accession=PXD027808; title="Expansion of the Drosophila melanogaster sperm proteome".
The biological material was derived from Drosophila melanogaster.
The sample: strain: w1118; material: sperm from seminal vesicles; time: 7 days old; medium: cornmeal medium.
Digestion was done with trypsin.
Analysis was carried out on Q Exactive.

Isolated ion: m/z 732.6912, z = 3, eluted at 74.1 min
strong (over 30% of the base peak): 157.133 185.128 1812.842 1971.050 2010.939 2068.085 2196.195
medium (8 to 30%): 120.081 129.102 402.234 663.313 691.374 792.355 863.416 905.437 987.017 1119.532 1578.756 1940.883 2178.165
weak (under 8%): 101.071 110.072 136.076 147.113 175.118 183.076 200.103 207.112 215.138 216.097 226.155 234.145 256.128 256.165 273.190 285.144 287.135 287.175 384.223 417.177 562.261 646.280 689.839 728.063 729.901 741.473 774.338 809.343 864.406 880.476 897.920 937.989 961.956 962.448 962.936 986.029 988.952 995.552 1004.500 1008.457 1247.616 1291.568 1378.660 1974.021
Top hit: ALAQSFAEMKDVLETC[Carbamidomethyl]PASK (near certain)
Calculated mass: 2195.0602 Da
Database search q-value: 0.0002
Protein: Choline/carnitine acyltransferase domain-containing protein (Dmel\CG5265, Q9VEM4)
Organism: Drosophila melanogaster
Matched peaks: 147.113 is y1, 234.145 is y2, 402.234 is y4, 562.261 is y5, 663.313 is y6, 792.355 is y7, 905.437 is y8, 1004.500 is y9, 1119.532 is y10, 1247.616 is y11, 1378.660 is y12, 689.839 is y12++, 1578.756 is y14, 863.416 is y15++, 1812.842 is y16, 1940.883 is y17, 185.128 is b2, 256.165 is b3, 384.223 is b4, 897.920 is b16++, 129.102 is y1-H2O, 287.175 is y3-H2O, 646.280 is y6-NH3, 774.338 is y7-H2O, 961.956 is y17-H2O++, 962.448 is y17-NH3++, 157.133 is a2, 200.103 is internal AQ, 216.097 is internal QS, 256.128 is internal PAS, 287.135 is internal AQS, 101.071 is imm(Q), 120.081 is imm(F)